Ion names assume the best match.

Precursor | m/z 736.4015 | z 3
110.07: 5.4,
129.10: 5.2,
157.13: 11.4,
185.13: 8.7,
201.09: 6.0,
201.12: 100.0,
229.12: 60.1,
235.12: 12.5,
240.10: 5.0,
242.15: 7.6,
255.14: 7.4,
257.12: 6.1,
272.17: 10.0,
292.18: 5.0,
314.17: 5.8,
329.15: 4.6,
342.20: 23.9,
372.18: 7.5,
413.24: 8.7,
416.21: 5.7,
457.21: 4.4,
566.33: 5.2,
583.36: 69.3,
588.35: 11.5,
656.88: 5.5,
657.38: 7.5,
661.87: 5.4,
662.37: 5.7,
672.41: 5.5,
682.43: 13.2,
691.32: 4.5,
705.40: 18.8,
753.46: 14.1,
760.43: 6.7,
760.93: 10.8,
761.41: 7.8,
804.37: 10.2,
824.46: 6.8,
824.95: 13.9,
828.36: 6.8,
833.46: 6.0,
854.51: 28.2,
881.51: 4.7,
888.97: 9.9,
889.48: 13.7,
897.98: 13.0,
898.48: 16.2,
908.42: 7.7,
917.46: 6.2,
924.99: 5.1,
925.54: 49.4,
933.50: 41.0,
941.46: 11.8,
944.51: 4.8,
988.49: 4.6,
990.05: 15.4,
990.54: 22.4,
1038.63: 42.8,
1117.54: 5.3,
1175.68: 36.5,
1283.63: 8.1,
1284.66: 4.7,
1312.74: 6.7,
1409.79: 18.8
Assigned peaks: 272.17 (y2 +PR), 583.36 (y5 +PLT), 292.18 (y5(2+)), 682.43 (y6 +V), 753.46 (y7 +A), 854.51 (y8 +T), 925.54 (y9 +A), 1038.63 (y10 +L), 1175.68 (y11 +H), 588.35 (y11(2+)), 1312.74 (y12 +H), 656.88 (y12(2+)), 1409.79 (y13 +P), 705.40 (y13(2+)), 833.46 (y15(2+) +QQ), 897.98 (y16(2+) +E), 933.50 (y17(2+) +A), 990.05 (y18(2+) +L), 229.12 (b2 +DL), 342.20 (b3 +L), 413.24 (b4 +A), 255.14 (y2-NH3), 566.33 (y5-NH3), 760.43 (y14-H2O(2+)), 760.93 (y14-NH3(2+)), 824.46 (y15-H2O(2+)), 824.95 (y15-NH3(2+)), 888.97 (y16-H2O(2+)), 889.48 (y16-NH3(2+)), 924.99 (y17-NH3(2+)), 201.12 (a2), 157.13 (int LA-CO), 185.13 (int LA), 201.09 (int AE), 235.12 (int PH), 257.12 (int QQ), 314.17 (int LAE), 329.15 (int AEQ), 372.18 (int PHH), 110.07 (imm H), 657.38 (y12(2+) iso1), 898.48 (y16(2+) iso1)
Top hit: DLLAEQQPHHLATAVPLTPR
Conf.: almost certain, 99%
Elemental formula: C98H159N29O29
Order taken from the database: D1-L2, P16-T18, P19-R20

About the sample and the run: Digestion protease: trypsin. MS/MS on Orbitrap Fusion Lumos, fragmentation by HCD.